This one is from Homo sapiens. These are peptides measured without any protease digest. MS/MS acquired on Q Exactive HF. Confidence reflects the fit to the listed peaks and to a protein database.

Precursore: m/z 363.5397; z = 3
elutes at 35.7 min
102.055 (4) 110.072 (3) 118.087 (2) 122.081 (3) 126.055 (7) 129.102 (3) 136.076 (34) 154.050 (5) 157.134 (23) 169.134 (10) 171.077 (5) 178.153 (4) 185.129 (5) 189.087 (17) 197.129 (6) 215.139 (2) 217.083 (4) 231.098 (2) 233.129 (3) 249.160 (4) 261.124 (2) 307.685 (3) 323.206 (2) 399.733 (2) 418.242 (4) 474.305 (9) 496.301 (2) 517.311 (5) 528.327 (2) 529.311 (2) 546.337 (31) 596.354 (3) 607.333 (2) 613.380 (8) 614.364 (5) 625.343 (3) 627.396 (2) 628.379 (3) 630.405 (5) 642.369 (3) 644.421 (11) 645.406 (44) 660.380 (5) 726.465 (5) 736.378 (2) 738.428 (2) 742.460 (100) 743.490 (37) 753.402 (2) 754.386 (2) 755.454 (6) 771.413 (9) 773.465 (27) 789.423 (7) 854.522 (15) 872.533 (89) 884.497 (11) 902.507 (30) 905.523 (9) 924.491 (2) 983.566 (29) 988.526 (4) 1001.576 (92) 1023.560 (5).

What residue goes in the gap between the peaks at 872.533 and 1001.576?
The match is glutamate (E): gap 129.043, residue mass 129.043.

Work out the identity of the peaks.
118.087 [y1]; 474.305 [y4]; 630.405 [y5]; 743.490 [y6]; 872.533 [y7]; 1001.576 [y8]; 217.083 [b2]; 613.380 [y5-NH3]; 726.465 [y6-NH3]; 854.522 [y7-H2O]; 983.566 [y8-H2O]; 189.087 [a2]; 102.055 [immonium E]

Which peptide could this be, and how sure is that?
#1 SEELRSRIV	confident, 99%